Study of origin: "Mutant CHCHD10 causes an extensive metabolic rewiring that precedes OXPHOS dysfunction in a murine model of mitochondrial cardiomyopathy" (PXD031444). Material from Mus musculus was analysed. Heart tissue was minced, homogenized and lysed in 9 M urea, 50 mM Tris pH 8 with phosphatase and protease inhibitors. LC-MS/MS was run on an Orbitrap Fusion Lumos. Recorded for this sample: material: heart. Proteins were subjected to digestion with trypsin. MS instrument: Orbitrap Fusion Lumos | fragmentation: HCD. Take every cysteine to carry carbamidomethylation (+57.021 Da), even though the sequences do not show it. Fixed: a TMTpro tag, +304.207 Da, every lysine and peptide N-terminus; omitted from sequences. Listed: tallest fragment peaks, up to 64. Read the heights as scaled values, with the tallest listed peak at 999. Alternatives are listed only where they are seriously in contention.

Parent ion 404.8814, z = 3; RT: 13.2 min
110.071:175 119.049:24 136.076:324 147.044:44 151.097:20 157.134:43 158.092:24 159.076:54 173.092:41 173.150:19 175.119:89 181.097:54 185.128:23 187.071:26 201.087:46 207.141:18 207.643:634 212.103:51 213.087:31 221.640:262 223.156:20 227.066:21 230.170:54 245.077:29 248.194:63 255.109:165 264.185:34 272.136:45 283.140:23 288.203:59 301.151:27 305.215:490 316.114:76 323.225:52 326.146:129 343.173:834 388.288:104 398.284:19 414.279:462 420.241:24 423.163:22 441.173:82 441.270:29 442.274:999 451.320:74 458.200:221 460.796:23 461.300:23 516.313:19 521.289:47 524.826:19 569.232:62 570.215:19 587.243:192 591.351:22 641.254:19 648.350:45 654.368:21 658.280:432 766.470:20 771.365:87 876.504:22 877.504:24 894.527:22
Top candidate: HIAEDAD(-h2o)R - 0.90
Calculated mass: 1211.6219 Da
Error: +0.4 ppm
Share of listed intensity explained: 71%
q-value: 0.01
Protein match: Tropomyosin alpha-1 chain (Tpm1, P58771)
Position in protein: 153-160
Species: Mus musculus
Fragment assignments: [(442.27, "b_1"), (343.17, "y_3"), (305.22, "intact tag"), (414.28, "a_1"), (658.28, "y_6"), (221.64, "b_1++"), (458.20, "y_4"), (587.24, "y_5"), (110.07, "immonium H"), (255.11, "y_2-NH3"), (326.15, "y_3-NH3"), (175.12, "y_1"), (771.37, "y_7"), (441.17, "y_4-NH3"), (316.11, "int AED"), (569.23, "y_5-H2O"), (159.08, "int DA-CO"), (201.09, "int AE"), (272.14, "y_2"), (157.13, "int IA-CO"), (173.09, "int AE-CO"), (245.08, "int ED"), (187.07, "int DA"), (158.09, "y_1-NH3"), (185.13, "int IA"), (227.07, "int ED-H2O"), (641.25, "y_6-NH3"), (570.22, "y_5-NH3")]